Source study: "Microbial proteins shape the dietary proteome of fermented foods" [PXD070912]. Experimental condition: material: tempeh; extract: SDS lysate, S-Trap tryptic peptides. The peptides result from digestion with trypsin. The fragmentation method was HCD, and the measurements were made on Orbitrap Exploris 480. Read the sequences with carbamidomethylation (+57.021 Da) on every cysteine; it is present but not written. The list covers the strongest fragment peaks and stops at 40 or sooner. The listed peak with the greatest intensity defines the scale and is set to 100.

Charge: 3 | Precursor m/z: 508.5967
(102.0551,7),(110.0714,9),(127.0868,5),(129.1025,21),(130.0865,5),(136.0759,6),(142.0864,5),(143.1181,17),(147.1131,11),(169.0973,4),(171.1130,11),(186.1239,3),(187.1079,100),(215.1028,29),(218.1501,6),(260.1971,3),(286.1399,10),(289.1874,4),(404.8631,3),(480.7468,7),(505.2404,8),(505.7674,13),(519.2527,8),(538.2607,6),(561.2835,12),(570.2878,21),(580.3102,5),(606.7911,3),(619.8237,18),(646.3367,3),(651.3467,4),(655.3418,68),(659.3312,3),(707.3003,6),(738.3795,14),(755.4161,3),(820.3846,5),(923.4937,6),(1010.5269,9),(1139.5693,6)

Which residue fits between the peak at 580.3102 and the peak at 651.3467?
gap=71.0365; residue=alanine (A); residue mass=71.0371

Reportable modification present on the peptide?
No, none.

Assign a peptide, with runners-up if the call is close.
DVAVESGKSAAGYAAK, probability 0.99

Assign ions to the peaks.
102.06: imm. E; 129.10: y1-H2O; 130.09: y1-NH3; 136.08: imm. Y; 143.12: VA-CO internal; 147.11: y1; 171.11: VA internal; 186.12: GK internal; 187.11: a2; 215.10: b2; 218.15: y2; 286.14: b3; 289.19: y3; 505.77: y11++; 561.28: y12-H2O++; 570.29: y12++; 580.31: y6; 619.82: y13++; 646.34: y14-H2O++; 651.35: y7; 655.34: y14++; 738.38: y8; 923.49: y10; 1010.53: y11; 1139.57: y12

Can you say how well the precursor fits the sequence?
The calculated m/z equals 508.5949; accordingly, the error equals +3.6 ppm.

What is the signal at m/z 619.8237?
Assignment for m/z 619.8237: y13++, i.e. the last 13 residues (VESGKSAAGYAAK), charge 2+.

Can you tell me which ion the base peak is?
m/z 187.1079 is due to a2, that is, the first 2 residues (DV), charge 1+, minus CO.